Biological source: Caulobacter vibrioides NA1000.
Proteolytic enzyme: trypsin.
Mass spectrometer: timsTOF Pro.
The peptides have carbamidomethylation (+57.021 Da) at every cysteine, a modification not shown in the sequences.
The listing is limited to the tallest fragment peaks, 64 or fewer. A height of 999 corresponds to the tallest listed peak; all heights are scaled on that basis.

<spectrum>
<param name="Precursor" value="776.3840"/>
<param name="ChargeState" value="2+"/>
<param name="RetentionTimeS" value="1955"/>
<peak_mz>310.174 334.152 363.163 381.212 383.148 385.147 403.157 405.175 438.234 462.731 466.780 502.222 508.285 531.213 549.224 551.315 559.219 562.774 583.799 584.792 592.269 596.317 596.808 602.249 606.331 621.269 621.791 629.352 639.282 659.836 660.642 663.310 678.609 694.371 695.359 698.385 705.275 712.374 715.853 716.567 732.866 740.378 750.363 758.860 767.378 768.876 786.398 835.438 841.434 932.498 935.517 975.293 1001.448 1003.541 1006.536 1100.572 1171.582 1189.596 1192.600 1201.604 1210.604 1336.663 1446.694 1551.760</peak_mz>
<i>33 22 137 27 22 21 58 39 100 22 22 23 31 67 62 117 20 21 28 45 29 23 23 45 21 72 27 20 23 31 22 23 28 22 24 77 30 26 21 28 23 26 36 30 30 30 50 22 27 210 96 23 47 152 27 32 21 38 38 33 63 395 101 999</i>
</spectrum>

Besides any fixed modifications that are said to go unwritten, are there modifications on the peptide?
No.

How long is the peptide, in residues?
Residue count: 14.

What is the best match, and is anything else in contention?
SQFGEAPHFLGAYK
Match probability: 99%

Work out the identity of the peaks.
y2 = 310.174 | y3 = 381.212 | y4 = 438.234 | y5 = 551.315 | y6 = 698.385 | y7 = 835.438 | y8 = 932.498 | y9 = 1003.541 | y11 = 1189.596 | y12 = 1336.663 | y13^2+ = 732.866 | b3 = 363.163 | b5 = 549.224 | b9 = 1001.448 | b12^2+ = 621.791 | y11-18 = 1171.582 | y12-18^2+ = 659.836 | y13-18 = 1446.694 | b4-17 = 403.157 | b5-18 = 531.213 | b6-18 = 602.249 | p-18^2+ = 767.378 | p = 1551.760 | int FGEA = 405.175